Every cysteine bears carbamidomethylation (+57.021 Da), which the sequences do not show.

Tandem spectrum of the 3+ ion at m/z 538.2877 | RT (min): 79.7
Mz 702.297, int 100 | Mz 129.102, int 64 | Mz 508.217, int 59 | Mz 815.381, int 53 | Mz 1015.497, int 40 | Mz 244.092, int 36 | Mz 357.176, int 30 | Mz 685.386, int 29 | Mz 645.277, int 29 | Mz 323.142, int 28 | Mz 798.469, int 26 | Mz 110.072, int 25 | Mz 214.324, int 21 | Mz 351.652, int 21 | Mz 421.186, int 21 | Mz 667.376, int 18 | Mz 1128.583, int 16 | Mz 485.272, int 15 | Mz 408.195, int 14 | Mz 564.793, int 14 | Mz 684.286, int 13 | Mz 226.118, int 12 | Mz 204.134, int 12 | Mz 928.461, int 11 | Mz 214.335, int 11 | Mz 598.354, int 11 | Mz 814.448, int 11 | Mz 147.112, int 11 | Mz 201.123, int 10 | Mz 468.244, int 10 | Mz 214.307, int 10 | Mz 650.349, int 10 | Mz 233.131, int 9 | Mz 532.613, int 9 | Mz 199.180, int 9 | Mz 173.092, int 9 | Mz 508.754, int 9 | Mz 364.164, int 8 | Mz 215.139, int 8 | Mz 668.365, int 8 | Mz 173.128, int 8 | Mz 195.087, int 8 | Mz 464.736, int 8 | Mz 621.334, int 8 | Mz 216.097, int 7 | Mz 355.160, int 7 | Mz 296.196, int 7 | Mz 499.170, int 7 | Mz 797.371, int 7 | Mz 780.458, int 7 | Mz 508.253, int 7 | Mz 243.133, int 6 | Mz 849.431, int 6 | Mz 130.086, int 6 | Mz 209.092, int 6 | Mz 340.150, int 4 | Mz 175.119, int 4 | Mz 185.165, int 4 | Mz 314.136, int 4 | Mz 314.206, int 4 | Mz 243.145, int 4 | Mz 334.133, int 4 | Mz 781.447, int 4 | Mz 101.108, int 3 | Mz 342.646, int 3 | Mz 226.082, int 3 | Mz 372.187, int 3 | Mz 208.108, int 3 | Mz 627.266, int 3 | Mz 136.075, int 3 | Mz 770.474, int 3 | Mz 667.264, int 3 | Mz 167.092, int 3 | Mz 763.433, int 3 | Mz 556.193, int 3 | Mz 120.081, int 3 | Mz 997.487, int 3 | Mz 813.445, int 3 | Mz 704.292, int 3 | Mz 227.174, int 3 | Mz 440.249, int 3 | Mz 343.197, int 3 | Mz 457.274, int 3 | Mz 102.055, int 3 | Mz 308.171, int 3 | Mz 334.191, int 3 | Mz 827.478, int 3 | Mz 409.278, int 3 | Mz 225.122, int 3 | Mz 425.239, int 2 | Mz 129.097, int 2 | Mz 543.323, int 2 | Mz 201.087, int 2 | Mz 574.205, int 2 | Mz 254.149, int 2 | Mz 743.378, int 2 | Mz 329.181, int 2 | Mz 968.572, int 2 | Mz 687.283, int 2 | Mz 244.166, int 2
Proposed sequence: KNEIISIIGHSGCGK, probability 0.99
Modifications: only the fixed ones; Precursor error: +0.6 ppm; Matched intensity: 84%; Stretches of unproven order: K1-N2
Interpreted peaks: 101.11 a1, 102.06 imm. E, 110.07 imm. H, 129.10 y1-H2O, 130.09 y1-NH3, 147.11 y1, 167.09 internal GH-CO, 173.13 internal IS-CO, 195.09 internal GH, 199.18 internal II-CO, 201.12 internal IS, 204.13 y2, 215.14 internal EI-CO, 216.10 internal NE-CO, 225.12 internal EI-H2O, 226.08 internal NE-H2O, 226.12 b2-NH3, 227.17 internal II, 243.13 internal EI, 243.15 b2, 244.09 internal NE, 296.20 internal IIS-H2O, 308.17 internal IGH, 314.14 y6-H2O++, 314.21 internal IIS, 323.14 y6++, 334.19 b6-H2O++, 342.65 y7-H2O++, 343.20 b6++, 351.65 y7++, 355.16 b3-NH3, 357.18 internal NEI, 364.16 y3, 372.19 b3, 408.20 y8++, 421.19 y4, 457.27 a4, 464.74 y9++, 468.24 b4-NH3, 485.27 b4, 508.22 y5, 508.25 y10++, 532.61 prec-NH3+++, 564.79 y11++, 598.35 b5, 621.33 y12++, 627.27 y6-H2O, 645.28 y6, 667.38 b6-H2O, 668.37 b6-NH3, 684.29 y7-H2O, 685.39 b6, 702.30 y7, 770.47 a7, 780.46 b7-H2O, 781.45 b7-NH3, 797.37 y8-H2O, 798.47 b7, 815.38 y8, 928.46 y9, 968.57 b9, 997.49 y10-H2O, 1015.50 y10, 1128.58 y11

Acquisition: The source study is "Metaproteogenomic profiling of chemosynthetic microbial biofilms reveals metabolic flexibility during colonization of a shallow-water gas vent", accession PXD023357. The sample: organism: microbial mat metagenome (Epsilon- and Gammaproteobacteria); material: filamentous microbial biofilm; setting: shallow-water marine gas vent, about 3 m depth; extract: total protein, Laemmli buffer and urea, in-gel trypsin digest; method: label-free nanoLC-MS/MS, C18, Q Exactive HF, data-dependent acquisition. enzyme=trypsin.